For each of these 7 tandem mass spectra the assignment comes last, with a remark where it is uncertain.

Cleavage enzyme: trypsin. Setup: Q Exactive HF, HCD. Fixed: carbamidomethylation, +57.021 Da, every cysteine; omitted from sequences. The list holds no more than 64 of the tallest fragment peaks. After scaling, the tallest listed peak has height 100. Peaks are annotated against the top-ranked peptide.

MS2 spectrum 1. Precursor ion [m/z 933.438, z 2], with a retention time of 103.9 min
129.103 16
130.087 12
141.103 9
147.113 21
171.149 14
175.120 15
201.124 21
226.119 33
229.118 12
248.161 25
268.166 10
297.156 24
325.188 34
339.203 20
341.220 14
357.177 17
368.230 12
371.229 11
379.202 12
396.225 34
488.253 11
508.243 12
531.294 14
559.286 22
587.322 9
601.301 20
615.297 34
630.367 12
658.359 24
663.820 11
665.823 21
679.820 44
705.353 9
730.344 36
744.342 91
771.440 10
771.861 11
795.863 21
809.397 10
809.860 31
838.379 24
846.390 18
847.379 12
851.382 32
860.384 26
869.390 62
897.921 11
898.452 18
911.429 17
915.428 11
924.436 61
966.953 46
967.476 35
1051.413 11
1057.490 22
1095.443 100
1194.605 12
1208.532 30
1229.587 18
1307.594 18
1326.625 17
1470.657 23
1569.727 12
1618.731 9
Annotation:
y9: 1095.443
prec-18(2+): 924.436
b4: 396.225
internal PQV: 325.188
y10: 1208.532
y2: 248.161
b6: 658.359
b3: 297.156
y12: 1470.657
b5: 559.286
y1: 147.113
b11: 1229.587
y11: 1307.594
y1-18: 129.103
a5: 531.294
a4: 368.230
y3: 379.202
y13: 1569.727
y1-17: 130.087
y4: 508.243
a6: 630.367
internal PQVY: 488.253
y15(2+): 897.921
b7: 771.440
b14: 1618.731
internal PQVYV: 587.322
a2: 141.103
Ranking:
1. APQVYVLPPPEEEMTK, carrying a calcium ion in place of two protons (+37.947 Da) at an undetermined site, fairly high

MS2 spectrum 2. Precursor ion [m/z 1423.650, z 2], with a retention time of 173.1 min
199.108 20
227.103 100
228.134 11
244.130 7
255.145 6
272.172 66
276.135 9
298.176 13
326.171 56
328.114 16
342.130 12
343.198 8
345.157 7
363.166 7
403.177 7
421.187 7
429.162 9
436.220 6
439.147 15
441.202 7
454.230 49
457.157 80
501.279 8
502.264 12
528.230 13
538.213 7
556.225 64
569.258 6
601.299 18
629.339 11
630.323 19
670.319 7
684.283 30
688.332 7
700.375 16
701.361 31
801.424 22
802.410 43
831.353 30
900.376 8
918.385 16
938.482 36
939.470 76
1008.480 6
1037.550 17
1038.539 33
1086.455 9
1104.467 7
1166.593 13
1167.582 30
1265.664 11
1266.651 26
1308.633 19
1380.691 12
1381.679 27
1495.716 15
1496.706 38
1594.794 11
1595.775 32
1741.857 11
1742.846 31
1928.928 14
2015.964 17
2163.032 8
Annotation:
internal PE: 227.103
b4: 457.157
y8: 939.470
y2: 272.172
b5: 556.225
internal PEV: 326.171
internal PEVQ: 454.230
y7: 802.410
y13: 1496.706
y9: 1038.539
y14: 1595.775
y6: 701.361
y15: 1742.846
y10: 1167.582
b7: 831.353
b6: 684.283
y12: 1381.679
y11: 1266.651
internal PE-28: 199.108
y22(2+): 1308.633
y5: 630.323
internal PEVQF: 601.299
y17: 2015.964
b8: 918.385
b3: 328.114
b4-18: 439.147
y16: 1928.928
a5: 528.230
y4: 502.264
internal DPE: 342.130
internal VQ: 228.134
b9-18: 1086.455
internal QF: 276.135
a4: 429.162
y18: 2163.032
b8-18: 900.376
internal PEVQFS: 688.332
b9: 1104.467
internal QFS: 363.166
internal DPEV: 441.202
internal QFS-18: 345.157
internal FSW: 421.187
internal FSW-18: 403.177
b5-18: 538.213
y2-17: 255.145
y17(2+): 1008.480
Ranking:
1. DDPEVQFSWFVDDVEVHTAQTQ[+0.9840]PR, medium
2. DDPEVQFSWFVDDVEVHTAQ[+0.9840]TQPR, very low
Same sequence; the site is what is uncertain.

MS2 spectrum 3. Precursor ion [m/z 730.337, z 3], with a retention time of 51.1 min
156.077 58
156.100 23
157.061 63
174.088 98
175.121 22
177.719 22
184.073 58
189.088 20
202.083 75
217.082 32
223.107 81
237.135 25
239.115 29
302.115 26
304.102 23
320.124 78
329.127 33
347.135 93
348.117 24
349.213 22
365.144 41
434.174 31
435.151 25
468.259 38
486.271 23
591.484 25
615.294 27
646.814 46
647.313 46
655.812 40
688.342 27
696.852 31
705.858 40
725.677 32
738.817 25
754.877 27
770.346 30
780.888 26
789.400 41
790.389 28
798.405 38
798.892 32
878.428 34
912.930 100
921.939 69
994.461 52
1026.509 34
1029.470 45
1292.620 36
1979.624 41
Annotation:
y16(2+): 912.930
a2: 174.088
b3-18: 347.135
b2: 202.083
b2-18: 184.073
y17(2+): 994.461
y11(2+) isotope: 647.313
y11(2+): 646.814
y18-17(2+): 1029.470
b3: 365.144
y14(2+): 789.400
y4: 468.259
y11: 1292.620
internal HT: 239.115
y14-17(2+): 780.888
internal VH: 237.135
b4-17: 435.151
b3-17: 348.117
Ranking:
1. NSYSCSVVHEGLHNHHTT[-18.0106]K, very low
2. NSYSCSVVHEGLHNHHT[-18.0106]TK, very low
3. NSYSCSVVHE[-18.0106]GLHNHHTTK, very low
Same sequence; the site is what is uncertain.

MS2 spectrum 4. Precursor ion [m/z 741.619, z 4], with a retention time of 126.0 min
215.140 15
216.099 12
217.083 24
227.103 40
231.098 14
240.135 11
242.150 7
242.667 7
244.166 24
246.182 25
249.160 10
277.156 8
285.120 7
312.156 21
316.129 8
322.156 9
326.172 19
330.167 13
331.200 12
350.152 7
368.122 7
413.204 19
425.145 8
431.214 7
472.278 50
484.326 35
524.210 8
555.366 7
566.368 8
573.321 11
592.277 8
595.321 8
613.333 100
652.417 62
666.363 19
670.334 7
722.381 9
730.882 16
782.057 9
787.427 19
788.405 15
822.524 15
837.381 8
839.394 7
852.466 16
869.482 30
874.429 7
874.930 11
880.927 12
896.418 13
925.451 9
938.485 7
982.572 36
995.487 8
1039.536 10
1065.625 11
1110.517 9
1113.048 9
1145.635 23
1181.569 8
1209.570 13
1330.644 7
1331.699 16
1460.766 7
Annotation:
y6: 613.333
y9: 982.572
y8: 869.482
y2: 244.166
y10: 1145.635
y13(2+): 787.427
y11(2+): 666.363
y8-17: 852.466
y11: 1331.699
y12(2+): 730.882
b12-18: 1209.570
y3: 331.200
y10(2+): 573.321
y19(2+): 1113.048
y12-17(2+): 722.381
y20(2+): 1181.569
y6-18: 595.321
internal YLEW: 592.277
y12: 1460.766
b3-18: 285.120
y17(3+): 670.334
Ranking:
1. SSQSIVHTN[+0.9840]GNTYLEWYLQKPGQSPK, medium
2. SSQSIVHTNGN[+0.9840]TYLEWYLQKPGQSPK, very low
Same sequence; the site is what is uncertain.

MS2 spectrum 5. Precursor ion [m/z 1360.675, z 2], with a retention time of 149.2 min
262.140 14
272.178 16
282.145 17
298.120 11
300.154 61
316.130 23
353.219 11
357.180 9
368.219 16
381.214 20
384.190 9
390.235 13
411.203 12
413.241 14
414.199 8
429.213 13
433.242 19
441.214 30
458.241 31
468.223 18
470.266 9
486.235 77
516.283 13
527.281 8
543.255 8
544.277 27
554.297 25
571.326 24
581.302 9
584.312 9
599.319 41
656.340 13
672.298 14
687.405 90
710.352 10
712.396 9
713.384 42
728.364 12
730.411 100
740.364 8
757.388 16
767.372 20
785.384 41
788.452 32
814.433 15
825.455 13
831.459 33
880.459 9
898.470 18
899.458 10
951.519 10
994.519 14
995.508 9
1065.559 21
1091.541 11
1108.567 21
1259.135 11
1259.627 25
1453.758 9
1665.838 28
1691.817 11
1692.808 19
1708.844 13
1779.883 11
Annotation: no assignments
Ranking: none found

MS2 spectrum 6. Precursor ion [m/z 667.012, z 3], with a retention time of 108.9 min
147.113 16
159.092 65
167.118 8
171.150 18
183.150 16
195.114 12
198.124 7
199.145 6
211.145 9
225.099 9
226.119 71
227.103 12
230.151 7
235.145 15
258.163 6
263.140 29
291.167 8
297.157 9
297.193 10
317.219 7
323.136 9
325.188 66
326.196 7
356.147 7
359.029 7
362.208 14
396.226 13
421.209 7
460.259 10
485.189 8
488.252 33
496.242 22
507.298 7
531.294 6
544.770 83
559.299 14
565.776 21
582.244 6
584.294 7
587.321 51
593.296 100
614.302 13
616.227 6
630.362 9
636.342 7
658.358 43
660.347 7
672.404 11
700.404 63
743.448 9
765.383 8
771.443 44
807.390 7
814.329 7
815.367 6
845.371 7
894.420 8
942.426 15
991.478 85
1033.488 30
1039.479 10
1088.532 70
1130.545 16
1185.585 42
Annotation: no assignments
Ranking: no peptide assigned

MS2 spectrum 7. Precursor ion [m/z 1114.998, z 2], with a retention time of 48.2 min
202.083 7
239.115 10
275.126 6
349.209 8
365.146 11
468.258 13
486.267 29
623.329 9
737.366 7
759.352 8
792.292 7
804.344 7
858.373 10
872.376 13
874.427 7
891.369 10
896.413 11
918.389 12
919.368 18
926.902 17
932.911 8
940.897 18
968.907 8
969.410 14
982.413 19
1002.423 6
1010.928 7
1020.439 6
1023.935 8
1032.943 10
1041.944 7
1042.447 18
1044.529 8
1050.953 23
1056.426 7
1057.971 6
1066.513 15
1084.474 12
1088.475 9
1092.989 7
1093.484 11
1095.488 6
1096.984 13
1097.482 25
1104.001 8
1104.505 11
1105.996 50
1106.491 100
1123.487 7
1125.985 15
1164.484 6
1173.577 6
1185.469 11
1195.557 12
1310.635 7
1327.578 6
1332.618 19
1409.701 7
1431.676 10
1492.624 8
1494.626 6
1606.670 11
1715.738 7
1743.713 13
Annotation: no assignments
Ranking: no peptide assigned